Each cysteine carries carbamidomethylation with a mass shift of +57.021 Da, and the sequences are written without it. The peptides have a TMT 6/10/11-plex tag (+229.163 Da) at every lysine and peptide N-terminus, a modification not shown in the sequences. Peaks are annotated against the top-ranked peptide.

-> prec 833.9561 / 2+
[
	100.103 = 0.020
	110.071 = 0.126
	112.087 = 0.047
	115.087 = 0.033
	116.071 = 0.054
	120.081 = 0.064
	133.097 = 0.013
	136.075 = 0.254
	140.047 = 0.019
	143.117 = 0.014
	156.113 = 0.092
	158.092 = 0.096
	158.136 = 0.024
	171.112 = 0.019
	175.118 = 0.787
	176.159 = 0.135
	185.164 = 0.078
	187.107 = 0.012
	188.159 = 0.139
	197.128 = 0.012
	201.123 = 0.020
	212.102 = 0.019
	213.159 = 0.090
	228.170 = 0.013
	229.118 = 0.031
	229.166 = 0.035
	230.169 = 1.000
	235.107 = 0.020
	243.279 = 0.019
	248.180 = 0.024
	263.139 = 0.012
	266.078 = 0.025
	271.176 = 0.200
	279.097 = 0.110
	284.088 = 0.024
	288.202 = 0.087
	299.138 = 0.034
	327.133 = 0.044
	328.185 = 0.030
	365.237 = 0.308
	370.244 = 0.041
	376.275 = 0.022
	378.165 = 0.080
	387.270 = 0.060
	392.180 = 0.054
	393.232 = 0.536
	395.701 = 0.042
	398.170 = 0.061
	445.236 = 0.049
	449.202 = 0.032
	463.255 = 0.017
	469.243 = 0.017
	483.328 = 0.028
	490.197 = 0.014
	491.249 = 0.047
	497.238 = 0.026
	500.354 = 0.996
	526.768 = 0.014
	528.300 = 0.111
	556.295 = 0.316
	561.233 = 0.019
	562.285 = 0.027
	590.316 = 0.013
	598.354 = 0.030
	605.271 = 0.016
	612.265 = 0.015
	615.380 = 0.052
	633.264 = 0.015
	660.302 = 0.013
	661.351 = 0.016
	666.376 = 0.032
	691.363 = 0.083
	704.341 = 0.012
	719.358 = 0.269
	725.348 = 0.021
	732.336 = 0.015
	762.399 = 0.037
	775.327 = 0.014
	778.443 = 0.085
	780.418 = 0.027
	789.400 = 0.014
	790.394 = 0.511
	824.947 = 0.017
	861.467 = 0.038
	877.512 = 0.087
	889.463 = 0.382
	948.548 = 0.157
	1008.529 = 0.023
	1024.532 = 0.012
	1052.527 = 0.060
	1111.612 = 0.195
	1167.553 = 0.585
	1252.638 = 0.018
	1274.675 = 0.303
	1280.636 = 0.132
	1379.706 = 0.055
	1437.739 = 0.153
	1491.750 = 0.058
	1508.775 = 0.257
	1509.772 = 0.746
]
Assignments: 175.118 y1 +R; 288.202 y2 +I; 387.270 y3 +V; 500.354 y4 +L; 615.380 y5 +D; 778.443 y6 +Y; 877.512 y7 +V; 948.548 y8 +A; 1111.612 y9 +Y; 1274.675 y10 +Y; 393.232 b1 +Y; 556.295 b2 +Y; 719.358 b3 +Y; 790.394 b4 +A; 889.463 b5 +V; 1052.527 b6 +Y; 1167.553 b7 +D; 1280.636 b8 +L; 1379.706 b9 +V; 158.092 y1-NH3; 271.176 y2-NH3; 370.244 y3-NH3; 483.328 y4-NH3; 598.354 y5-NH3; 365.237 a1; 528.300 a2; 691.363 a3; 762.399 a4; 861.467 a5; 1024.532 a6; 1252.638 a8; 824.947 precursor-H2O²⁺; 143.117 int AV-CO; 171.112 int AV; 185.164 int LV-CO; 201.123 int DL-CO; 213.159 int LV; 229.118 int DL; 235.107 int YA; 263.139 int VY; 279.097 int YD; 299.138 int YY-CO; 327.133 int YY; 328.185 int DLV; 378.165 int VYD; 392.180 int YDL; 398.170 int YYA; 449.202 int AVYD; 491.249 int VYDL; 497.238 int YYAV; 112.087 imm(R-NH3); 136.075 imm(Y); 230.169 cleaved tag
Putative peptide: YYYAVYDLVIR
Reliability: near certain, 99%
Alternative assignments: none close
Mods: only the fixed ones; Calculated monoisotopic mass: 1665.8969 Da; Intensity explained: 77%; Bonds covered: 10 of 10; From protein: Laminin subunit beta-1 (NEMVEDRAFT_v1g187372, A7S9X8); Protein positions: 244-254; Species: Nematostella vectensis; Measured neutral mass: 1665.898 Da; Residues the ladder does not order: none

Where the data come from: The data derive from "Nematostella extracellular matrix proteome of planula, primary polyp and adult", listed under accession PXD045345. The sample is from Nematostella vectensis. Digest: trypsin. Which instrument? Q Exactive.